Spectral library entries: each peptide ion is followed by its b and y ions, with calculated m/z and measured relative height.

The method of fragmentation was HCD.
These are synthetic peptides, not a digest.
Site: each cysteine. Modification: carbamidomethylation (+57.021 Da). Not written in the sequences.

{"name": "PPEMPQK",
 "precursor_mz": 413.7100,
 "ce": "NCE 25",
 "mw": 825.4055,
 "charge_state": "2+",
 "mzs": [147.113,195.113,275.171,324.155,365.184,372.224,455.196,503.265,552.249,632.307,680.307,729.360],
 "intensities": [20,4,2,4,91,20,26,11,5,11,28,100],
 "ann": ["y1","b2","y2","b3","y6^2+","y3","b4","y4","b5","y5","b6","y6"]}

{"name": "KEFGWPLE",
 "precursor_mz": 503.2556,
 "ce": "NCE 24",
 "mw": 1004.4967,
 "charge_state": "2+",
 "mzs": [148.060,258.145,261.145,324.661,358.197,373.187,405.213,429.729,462.235,544.277,601.298,648.314,745.367,748.366,858.451],
 "intensities": [53,3,14,4,100,54,6,6,3,2,2,96,9,2,45],
 "ann": ["y1","b2","y2","b5^2+","y3","b6^2+","b3","b7^2+","b4","y4","y5","b5","b6","y6","b7"]}

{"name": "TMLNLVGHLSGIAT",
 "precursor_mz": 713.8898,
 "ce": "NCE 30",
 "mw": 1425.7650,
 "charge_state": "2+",
 "mzs": [120.066,191.103,233.095,346.180,460.222,562.300,573.307,654.361,672.375,698.383,755.405,854.473,866.455,967.557,979.539,1066.571,1081.600,1123.593,1194.684,1236.677,1307.714],
 "intensities": [62,63,100,21,26,6,19,10,7,9,23,32,14,16,18,12,24,81,26,43,10],
 "ann": ["y1","y2","b2","b3","b4","b11^2+","b5","b13^2+","b6","y7","y8","y9","b8","y10","b9","b10","y11","b11","y12","b12","b13"]}

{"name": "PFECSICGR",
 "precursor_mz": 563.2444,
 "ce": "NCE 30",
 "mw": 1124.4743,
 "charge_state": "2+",
 "mzs": [175.119,232.140,245.128,374.171,376.663,392.171,441.184,505.255,514.718,534.202,592.287,621.234,734.318,752.318,881.360,1028.429],
 "intensities": [3,5,36,17,3,13,1,10,4,4,25,2,1,55,100,62],
 "ann": ["y1","y2","b2","b3","y6^2+","y3","y7^2+","y4","y8^2+","b4","y5","b5","b6","y6","y7","y8"]}

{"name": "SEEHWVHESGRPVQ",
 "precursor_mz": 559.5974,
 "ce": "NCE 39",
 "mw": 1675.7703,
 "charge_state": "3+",
 "mzs": [147.076,217.082,246.145,343.198,346.124,453.199,455.230,483.183,499.299,504.765,517.720,556.320,597.804,643.352,666.334,669.263,730.855,768.331,772.395,905.390,909.454,1008.522,1194.601],
 "intensities": [38,44,3,19,2,44,37,36,3,4,3,23,6,100,11,28,2,22,79,1,54,31,15],
 "ann": ["y1","b2","y2","y3","b3","b7^2+","y8^2+","b4","y4","y9^2+","b8^2+","y5","y10^2+","y6","y11^2+","b5","y12^2+","b6","y7","b7","y8","y9","y10"]}

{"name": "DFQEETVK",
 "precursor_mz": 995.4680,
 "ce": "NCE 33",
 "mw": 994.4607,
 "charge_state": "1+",
 "mzs": [147.113,246.181,263.103,347.229,391.161,476.271,520.204,605.314,649.246,733.373,750.294,849.362,880.441],
 "intensities": [35,27,52,92,100,69,96,49,43,16,39,6,30],
 "ann": ["y1","y2","b2","y3","b3","y4","b4","y5","b5","y6","b6","b7","y7"]}

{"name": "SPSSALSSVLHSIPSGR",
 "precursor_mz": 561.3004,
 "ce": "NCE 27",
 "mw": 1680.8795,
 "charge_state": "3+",
 "mzs": [175.119,185.092,208.616,232.140,272.124,319.172,359.156,377.204,416.225,430.193,433.746,483.280,526.796,529.309,533.780,543.277,570.312,577.296,616.341,626.854,630.309,633.838,662.373,705.889,717.341,749.405,753.400,754.391,797.931,816.410,866.484,929.494,965.553,1052.585,1139.617,1252.701],
 "intensities": [1,40,1,1,10,1,6,17,43,10,6,3,13,10,8,11,50,7,31,58,2,4,46,52,1,100,19,9,4,2,8,2,1,2,3,1],
 "ann": ["y1","b2","y4^2+","y2","b3","y3","b4","y7^2+","y4","b5","y8^2+","y9^2+","y10^2+","y5","b11^2+","b6","y11^2+","b12^2+","y6","y12^2+","b7","b13^2+","y13^2+","y14^2+","b8","y15^2+","y7","b16^2+","y16^2+","b9","y8","b10","y9","y10","y11","y12"]}

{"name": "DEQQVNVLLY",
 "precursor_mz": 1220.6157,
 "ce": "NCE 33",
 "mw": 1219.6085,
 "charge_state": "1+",
 "mzs": [182.081,245.077,295.165,373.135,408.249,501.194,600.262,714.305,813.374,926.458,1039.542],
 "intensities": [1,35,4,67,2,100,68,24,60,11,2],
 "ann": ["y1","b2","y2","b3","y3","b4","b5","b6","b7","b8","b9"]}

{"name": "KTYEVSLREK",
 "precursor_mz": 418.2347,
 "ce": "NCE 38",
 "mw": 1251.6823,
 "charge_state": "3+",
 "mzs": [147.113,230.150,432.257,522.256,545.341,632.373,731.441,860.484],
 "intensities": [60,15,15,10,28,100,48,58],
 "ann": ["y1","b2","y3","b4","y4","y5","y6","y7"]}

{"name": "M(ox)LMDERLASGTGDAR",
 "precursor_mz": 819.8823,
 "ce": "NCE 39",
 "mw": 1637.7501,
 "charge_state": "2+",
 "mzs": [175.119,246.156,261.127,392.167,418.204,502.268,566.789,576.274,624.302,663.306,734.343,746.365,847.427],
 "intensities": [26,100,3,2,2,8,27,4,2,9,11,4,9],
 "ann": ["y1","y2","b2","b3","y4","y10^2+","y11^2+","y6","y12^2+","y7","y8","y14^2+","y9"]}

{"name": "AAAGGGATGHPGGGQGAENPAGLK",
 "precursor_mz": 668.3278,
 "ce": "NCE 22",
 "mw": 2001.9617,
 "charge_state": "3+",
 "mzs": [143.081,147.113,214.119,260.197,271.140,317.218,328.162,376.178,385.183,428.730,453.215,456.220,485.308,492.759,557.268,574.266,578.291,599.351,602.776,614.289,626.818,638.295,695.347,723.858,728.394,751.348,774.382,799.431,809.900,838.411,856.452,866.922,872.393,895.432,930.951,966.470,1252.628],
 "intensities": [40,1,25,1,16,1,10,1,8,1,1,8,3,1,4,4,5,3,1,1,19,1,3,24,4,4,41,2,21,38,7,57,1,100,69,2,2],
 "ann": ["b2","y1","b3","y2","b4","y3","b5","b10^2+","b6","y9^2+","b12^2+","b7","y5","y10^2+","b8","b15^2+","y13^2+","y6","b16^2+","b9","y14^2+","b17^2+","y15^2+","y16^2+","y7","b10","y17^2+","y8","y18^2+","y19^2+","y9","y20^2+","b22^2+","y21^2+","y22^2+","y23^2+","y14"]}

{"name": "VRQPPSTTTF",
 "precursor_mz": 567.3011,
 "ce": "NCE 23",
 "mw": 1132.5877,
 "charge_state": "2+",
 "mzs": [166.086,256.177,267.134,333.190,368.182,383.714,384.235,434.238,469.229,481.288,484.762,578.341,653.314,665.373,750.367,766.421,867.468,878.425,968.516,1034.526],
 "intensities": [43,18,100,1,16,7,35,22,8,11,62,3,10,19,27,42,90,11,40,1],
 "ann": ["y1","b2","y2","b6^2+","y3","b7^2+","b3","b8^2+","y4","b4","b9^2+","b5","y6","b6","y7","b7","b8","y8","b9","y9"]}

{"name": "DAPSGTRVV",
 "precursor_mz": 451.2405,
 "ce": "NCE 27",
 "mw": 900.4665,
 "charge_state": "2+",
 "mzs": [118.086,187.071,217.155,284.124,343.167,358.208,371.156,373.256,393.727,474.303,531.325,618.357,685.326,715.410,784.395],
 "intensities": [1,3,1,1,1,100,1,1,1,1,9,17,1,14,1],
 "ann": ["y1","b2","y2","b3","b7^2+","y7^2+","b4","y3","y8^2+","y4","y5","y6","b7","y7","b8"]}